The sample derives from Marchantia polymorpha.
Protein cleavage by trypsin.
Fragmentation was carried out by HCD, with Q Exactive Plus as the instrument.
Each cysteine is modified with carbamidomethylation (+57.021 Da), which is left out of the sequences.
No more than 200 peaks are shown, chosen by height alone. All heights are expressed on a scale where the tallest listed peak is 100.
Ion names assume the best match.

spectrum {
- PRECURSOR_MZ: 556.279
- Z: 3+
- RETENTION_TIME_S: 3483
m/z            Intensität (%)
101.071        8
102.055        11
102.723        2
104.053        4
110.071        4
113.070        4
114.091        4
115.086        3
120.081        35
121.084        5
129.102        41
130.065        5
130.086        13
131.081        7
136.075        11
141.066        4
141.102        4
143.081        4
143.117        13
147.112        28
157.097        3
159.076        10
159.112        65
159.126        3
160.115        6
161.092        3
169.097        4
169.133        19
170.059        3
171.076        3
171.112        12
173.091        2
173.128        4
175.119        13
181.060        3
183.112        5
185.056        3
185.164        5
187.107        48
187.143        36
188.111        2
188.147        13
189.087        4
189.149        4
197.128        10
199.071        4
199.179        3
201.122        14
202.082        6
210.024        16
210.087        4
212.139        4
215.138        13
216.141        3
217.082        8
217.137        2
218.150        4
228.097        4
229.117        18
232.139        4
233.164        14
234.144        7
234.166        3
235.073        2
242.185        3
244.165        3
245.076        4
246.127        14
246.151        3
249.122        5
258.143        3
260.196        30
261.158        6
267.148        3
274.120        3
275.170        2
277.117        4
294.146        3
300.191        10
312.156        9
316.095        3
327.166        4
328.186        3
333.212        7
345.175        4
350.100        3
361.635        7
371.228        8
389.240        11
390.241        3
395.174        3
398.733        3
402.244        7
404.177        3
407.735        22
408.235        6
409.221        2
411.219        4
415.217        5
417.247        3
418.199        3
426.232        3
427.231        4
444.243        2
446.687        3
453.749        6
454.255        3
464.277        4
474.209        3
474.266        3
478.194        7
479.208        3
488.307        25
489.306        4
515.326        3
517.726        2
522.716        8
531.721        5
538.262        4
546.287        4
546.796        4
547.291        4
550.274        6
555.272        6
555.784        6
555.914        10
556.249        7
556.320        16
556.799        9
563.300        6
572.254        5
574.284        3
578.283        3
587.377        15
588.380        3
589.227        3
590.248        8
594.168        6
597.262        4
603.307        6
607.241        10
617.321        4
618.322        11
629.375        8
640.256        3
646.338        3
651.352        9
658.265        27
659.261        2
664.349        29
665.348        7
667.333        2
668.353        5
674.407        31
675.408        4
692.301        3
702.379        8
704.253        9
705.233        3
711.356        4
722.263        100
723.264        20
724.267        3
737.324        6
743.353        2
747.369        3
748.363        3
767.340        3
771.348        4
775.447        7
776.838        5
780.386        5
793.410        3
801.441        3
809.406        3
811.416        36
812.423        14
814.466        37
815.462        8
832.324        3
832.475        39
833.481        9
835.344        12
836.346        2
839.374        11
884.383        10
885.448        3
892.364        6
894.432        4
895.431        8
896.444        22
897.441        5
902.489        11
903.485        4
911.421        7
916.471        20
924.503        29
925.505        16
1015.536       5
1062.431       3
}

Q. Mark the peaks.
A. 147.112 = y1, 260.196 = y2, 389.240 = y3, 488.307 = y4, 587.377 = y5, 674.407 = y6, 775.447 = y7, 832.475 = y8, 478.194 = b4, 607.241 = b5, 722.263 = b6, 361.635 = b6++, 835.344 = b7, 892.364 = b8, 446.687 = b8++, 129.102 = y1-H2O, 130.086 = y1-NH3, 242.185 = y2-H2O, 371.228 = y3-H2O, 814.466 = y8-H2O, 407.735 = y8-H2O++, 464.277 = y9-H2O++, 212.139 = b2-CH4SO, 589.227 = b5-H2O, 658.265 = b6-CH4SO, 704.253 = b6-H2O, 705.233 = b6-NH3, 771.348 = b7-CH4SO, 1062.431 = b10-H2O, 531.721 = b10-H2O++, 550.274 = p-H2O+++, 328.186 = internal-VVE, 345.175 = internal-GTSV, 350.100 = internal-M(+15.99)SD, 415.217 = internal-SVVE, 102.055 = E immonium, 104.053 = M immonium, 390.241 = y3 isotope, 408.235 = y8-H2O++ isotope, 489.306 = y4 isotope, 588.380 = y5 isotope, 675.408 = y6 isotope, 723.264 = b6 isotope, 724.267 = b6 2nd isotope, 815.462 = y8-H2O isotope, 833.481 = y8 isotope, 836.346 = b7 isotope

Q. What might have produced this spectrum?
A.
1. KM(+15.99)SDEDIGTSVVELK - firm, 99%

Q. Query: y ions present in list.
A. y1, y2, y3, y4, y5, y6, y7 and y8.